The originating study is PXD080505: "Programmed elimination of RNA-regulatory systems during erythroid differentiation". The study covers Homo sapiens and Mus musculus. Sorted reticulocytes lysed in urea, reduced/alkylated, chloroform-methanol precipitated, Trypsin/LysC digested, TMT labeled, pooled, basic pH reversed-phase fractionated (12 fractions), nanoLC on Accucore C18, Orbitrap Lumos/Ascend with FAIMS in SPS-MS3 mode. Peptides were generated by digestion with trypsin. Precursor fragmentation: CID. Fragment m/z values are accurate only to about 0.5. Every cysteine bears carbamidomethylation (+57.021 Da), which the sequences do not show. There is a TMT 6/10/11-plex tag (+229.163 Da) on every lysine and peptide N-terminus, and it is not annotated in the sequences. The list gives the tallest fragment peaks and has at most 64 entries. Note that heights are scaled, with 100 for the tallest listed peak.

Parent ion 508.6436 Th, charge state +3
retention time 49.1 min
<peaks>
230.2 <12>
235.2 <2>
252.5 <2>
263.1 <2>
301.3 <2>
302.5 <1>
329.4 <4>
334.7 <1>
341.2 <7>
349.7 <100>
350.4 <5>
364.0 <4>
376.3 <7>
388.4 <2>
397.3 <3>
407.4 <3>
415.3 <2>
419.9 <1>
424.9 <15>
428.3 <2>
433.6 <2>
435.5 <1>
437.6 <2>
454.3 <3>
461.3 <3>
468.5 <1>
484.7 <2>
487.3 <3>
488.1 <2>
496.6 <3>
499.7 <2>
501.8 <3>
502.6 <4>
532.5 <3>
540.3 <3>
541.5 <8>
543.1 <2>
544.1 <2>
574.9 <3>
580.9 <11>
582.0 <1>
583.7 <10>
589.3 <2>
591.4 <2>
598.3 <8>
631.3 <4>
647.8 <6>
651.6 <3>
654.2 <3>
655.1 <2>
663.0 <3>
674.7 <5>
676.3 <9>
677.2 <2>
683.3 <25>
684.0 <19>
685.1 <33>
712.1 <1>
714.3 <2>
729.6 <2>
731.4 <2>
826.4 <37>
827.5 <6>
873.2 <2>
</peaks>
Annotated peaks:
376.3,y1 +K
532.5,y3 +VG
676.3,y5 +SG
407.4,y6^2 +D[+21.9819]
598.3,y10^2
329.4,b1 +V
541.5,b3 +VL
424.9,b6^2 +IGD[+21.9819]
574.9,b10^2
677.2,y5 isotope
Proposed sequence: VVLIGDSGVGK with a sodium ion in place of a proton (+21.982 Da); the site is not settled
Reliability: 40%
Competing matches: none of these, probability 60%